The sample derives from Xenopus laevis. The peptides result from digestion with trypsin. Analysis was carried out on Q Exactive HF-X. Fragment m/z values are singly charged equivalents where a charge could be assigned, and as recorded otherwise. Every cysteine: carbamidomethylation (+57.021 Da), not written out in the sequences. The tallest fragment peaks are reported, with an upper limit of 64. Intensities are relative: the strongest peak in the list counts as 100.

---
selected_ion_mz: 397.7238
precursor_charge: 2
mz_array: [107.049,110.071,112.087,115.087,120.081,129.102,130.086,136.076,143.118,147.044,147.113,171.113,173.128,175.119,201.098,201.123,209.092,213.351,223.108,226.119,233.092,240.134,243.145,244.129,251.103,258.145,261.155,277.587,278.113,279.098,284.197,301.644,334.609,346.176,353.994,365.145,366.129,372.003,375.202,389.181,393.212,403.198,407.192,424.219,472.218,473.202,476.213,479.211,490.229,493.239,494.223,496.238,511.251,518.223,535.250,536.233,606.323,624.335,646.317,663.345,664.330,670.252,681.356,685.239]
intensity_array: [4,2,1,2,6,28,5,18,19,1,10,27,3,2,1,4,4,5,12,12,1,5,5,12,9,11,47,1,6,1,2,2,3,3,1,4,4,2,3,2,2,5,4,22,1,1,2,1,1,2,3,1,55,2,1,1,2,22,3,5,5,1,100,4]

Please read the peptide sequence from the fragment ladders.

The precursor ion at m/z 397.7238 carries charge 2+, so its neutral mass is 793.433 Da.

y series | from C-terminus | start H2O + H+ (19.018):
y1 147.113: +128.095 = K
y2 261.155: +114.042 = N
y3 424.219: +163.064 = Y
y4 511.251: +87.032 = S
y5 624.335: +113.084 = L/I
y6 681.356: +57.021 = G
How far from the last y ion to MH+? 113.08 = L/I

b series | from N-terminus | start H+ (1.007):
b2 171.113: +170.106 = a gap, perhaps A + V, or G + L/I
b3 284.197: +113.084 = L/I

It matches LGLSYNK, which is 793.433 Da by calculation. Telling L from I takes more than these masses.

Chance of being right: 99%
Assignments: y6 at 681.356 | y4 at 511.251 | y2 at 261.155 | y1-H2O at 129.102 | b2 at 171.113 | y5 at 624.335 | y3 at 424.219 | a2 at 143.118 | immonium Y at 136.076 | internal SY-CO at 223.108 | y2-NH3 at 244.129 | internal GLS at 258.145 | y1 at 147.113 | internal SY at 251.103 | internal YN at 278.113 | y6-NH3 at 664.330 | y1-NH3 at 130.086 | internal GLS-H2O at 240.134 | y2-H2O at 243.145 | y6-H2O at 663.345 | internal SYN at 365.145 | internal LS at 201.123 | y3-NH3 at 407.192 | y4-NH3 at 494.223 | internal LS-CO at 173.128 | y4-H2O at 493.239 | b3 at 284.197 | y5-H2O at 606.323 | internal SY-H2O at 233.092